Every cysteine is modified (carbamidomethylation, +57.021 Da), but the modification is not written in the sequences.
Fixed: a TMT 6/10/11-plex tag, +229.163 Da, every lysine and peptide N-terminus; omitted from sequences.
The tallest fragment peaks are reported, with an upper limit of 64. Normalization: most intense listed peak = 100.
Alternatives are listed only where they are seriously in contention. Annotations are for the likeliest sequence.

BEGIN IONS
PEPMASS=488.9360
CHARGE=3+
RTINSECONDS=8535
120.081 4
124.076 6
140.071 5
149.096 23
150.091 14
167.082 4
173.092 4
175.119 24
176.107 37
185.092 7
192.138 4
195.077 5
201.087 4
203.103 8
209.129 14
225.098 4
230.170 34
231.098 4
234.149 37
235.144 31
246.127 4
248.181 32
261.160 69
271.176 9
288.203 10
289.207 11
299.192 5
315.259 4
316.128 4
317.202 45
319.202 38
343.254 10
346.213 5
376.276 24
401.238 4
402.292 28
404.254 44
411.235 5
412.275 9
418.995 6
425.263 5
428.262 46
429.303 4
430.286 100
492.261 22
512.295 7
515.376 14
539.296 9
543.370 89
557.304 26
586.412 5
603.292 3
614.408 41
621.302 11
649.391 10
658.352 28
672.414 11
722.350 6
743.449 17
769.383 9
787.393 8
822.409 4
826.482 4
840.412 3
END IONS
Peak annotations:
y(1): 175.12
y(2): 288.20
y(4): 492.26
y(5): 621.30
y(6): 722.35
b(1): 317.20
b(2): 430.29
b(3): 543.37
b(4): 614.41
b(5): 743.45
y(2)-NH3: 271.18
y(4)-CH4SO: 428.26
y(5)-CH4SO: 557.30
y(5)-H2O: 603.29
y(6)-CH4SO: 658.35
y(7)-CH4SO: 787.39
b(2)-H2O: 412.28
b(6)-H2O: 826.48
a(1): 289.21
a(2): 402.29
a(3): 515.38
a(4): 586.41
intact tag: 230.17
Interpretation: SILAETEGM(+15.99)LR 0.99
Theoretical neutral mass: 1463.7857 Da; Precursor mass error: +0.3 ppm; Explained intensity: 53%; Bond coverage: 9 of 10; Organism: Homo sapiens; Observed mass: 1463.786 Da; Order not shown by the fragments: G8-M9

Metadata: Sample from Homo sapiens. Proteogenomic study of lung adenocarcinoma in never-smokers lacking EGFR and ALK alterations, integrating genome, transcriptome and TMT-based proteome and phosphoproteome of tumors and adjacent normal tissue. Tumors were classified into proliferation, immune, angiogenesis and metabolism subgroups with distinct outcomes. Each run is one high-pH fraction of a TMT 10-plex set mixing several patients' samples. Experimental condition: material: lung tissue; clinical group: never-smoker lung adenocarcinoma without EGFR or ALK alteration; extract: tryptic peptides, high-pH reversed-phase fraction, global proteome; fraction: 13. Protein digestion was performed with trypsin. How were the spectra acquired? On Q Exactive, using HCD.